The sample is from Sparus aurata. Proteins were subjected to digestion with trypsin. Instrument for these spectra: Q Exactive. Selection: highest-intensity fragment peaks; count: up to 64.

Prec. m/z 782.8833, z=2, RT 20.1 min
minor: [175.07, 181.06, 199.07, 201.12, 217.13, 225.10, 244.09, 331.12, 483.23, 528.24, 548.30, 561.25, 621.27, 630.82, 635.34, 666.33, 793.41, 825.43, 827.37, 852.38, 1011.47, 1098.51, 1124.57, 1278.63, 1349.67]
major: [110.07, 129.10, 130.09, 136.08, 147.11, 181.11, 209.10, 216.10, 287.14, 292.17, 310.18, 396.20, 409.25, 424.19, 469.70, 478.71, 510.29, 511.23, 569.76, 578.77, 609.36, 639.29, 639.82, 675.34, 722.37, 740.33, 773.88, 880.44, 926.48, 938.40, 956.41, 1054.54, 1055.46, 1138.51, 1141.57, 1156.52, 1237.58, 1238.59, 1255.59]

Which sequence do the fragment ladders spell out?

For precursor m/z 782.8833 and charge 2+: neutral mass 1563.752 Da.

y-ion ladder, read starting at the C-terminus, from H2O plus a proton (19.018):
y1 147.11: +128.09 = K
y2 310.18: +163.07 = Y
y3 409.25: +99.07 = V
y4 510.29: +101.04 = T
y5 609.36: +99.07 = V
y7 825.43: +216.07 = maybe D + T, or E + S; order not shown
y8 926.48: +101.05 = T
y9 1054.54: +128.06 = Q
y10 1141.57: +87.03 = S
y11 1278.63: +137.06 = H
y12 1349.67: +71.04 = A
Subtracting the last y ion from MH+: 215.09 = maybe N + T, or Q + S; order not shown

With a proton (1.007) as the starting point, the b ladder from the N-terminus reads:
b2 216.10: +215.09 = maybe N + T, or Q + S; order not shown
b3 287.14: +71.04 = A
b4 424.19: +137.05 = H
b5 511.23: +87.04 = S
b6 639.29: +128.06 = Q
b7 740.33: +101.04 = T
b8 827.37: +87.04 = S
b9 956.41: +129.04 = E
b11 1156.52: +200.11 = maybe L/I + S, or T + V; order not shown
b12 1255.59: +99.07 = V
The gap from the last b ion to the whole peptide (MH+, less water) is 291.16, which corresponds to maybe K + Y; order not shown

What the steps support is [gap 215.09]AHSQTSEVTVYK; they leave the rest open.

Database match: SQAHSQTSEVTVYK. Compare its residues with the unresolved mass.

- SQ: calculated 215.091, observed 215.09
Peptide mass: 1563.753 Da (calculated).

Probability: 99%
Labelled peaks: imm H at 110.07; y1-H2O at 129.10; y1-NH3 at 130.09; imm Y at 136.08; y1 at 147.11; AH-CO internal at 181.11; b2-NH3 at 199.07; VT internal at 201.12; AH internal at 209.10; b2 at 216.10; HS internal at 225.10; b3 at 287.14; y2-H2O at 292.17; y2 at 310.18; a4 at 396.20; y3 at 409.25; b4 at 424.19; b9-H2O++ at 469.70; b9++ at 478.71; a5 at 483.23; y4 at 510.29; b5 at 511.23; b10++ at 528.24; b11-H2O++ at 569.76; b11++ at 578.77; y5 at 609.36; b6-H2O at 621.27; y11-H2O++ at 630.82; b6 at 639.29; y11++ at 639.82; y12-H2O++ at 666.33; y12++ at 675.34; b7 at 740.33; precursor-H2O++ at 773.88; y7 at 825.43; b8 at 827.37; y8 at 926.48; b9-H2O at 938.40; b9 at 956.41; y9 at 1054.54; b11-H2O at 1138.51; y10 at 1141.57; b11 at 1156.52; b12-H2O at 1237.58; b12-H2O M+1 at 1238.59; b12 at 1255.59; y11 at 1278.63; y12 at 1349.67